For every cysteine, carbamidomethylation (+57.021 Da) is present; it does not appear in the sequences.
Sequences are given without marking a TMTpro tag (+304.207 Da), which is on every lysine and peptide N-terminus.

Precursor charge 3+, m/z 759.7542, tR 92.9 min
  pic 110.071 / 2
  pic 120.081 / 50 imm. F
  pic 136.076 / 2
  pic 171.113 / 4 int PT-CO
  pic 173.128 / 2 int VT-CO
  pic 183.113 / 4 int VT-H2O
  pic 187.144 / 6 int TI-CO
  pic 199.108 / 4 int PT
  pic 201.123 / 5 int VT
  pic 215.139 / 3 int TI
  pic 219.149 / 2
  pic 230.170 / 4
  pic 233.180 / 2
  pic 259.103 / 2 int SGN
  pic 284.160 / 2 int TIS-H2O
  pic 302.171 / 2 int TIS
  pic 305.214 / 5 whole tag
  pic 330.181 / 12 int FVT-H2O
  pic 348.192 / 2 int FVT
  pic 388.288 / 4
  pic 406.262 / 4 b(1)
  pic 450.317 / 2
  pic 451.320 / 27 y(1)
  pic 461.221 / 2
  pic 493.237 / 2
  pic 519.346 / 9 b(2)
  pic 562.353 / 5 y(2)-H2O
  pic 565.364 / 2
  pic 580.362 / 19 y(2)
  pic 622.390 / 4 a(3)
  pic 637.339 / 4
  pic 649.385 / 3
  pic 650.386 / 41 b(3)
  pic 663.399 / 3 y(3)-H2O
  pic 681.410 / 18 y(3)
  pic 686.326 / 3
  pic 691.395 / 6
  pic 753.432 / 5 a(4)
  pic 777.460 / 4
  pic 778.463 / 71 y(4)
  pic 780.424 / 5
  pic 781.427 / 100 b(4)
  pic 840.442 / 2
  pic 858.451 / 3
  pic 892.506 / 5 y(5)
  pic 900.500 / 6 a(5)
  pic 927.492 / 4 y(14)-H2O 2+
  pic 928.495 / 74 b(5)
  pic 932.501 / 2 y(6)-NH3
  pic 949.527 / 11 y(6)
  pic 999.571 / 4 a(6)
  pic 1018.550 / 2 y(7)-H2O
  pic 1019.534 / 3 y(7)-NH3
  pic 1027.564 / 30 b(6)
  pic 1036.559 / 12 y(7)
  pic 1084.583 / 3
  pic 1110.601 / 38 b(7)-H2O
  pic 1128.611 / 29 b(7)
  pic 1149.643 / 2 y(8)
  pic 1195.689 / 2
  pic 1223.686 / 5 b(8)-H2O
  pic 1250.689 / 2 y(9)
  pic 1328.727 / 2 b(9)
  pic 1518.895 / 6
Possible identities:
1. TLMMFVTISGNPTEK | 99%
Modified residues: only the fixed ones
Molecular formula: C89[13C]14H171N19[15N]4O29S2
Theoretical neutral mass: 2276.2406 Da
Explained intensity: 91%
Bond coverage: 14 of 14
Observed mass: 2276.241 Da
Order not fixed by the main ion series: none

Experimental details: This sample is of Rattus norvegicus origin. Recorded for this sample: material: hippocampus; time: young adult (8 weeks old at start); tmt mix: ethanol gavage and water gavage rats; fraction: 23. enzyme=trypsin. Instrument used: Q Exactive HF.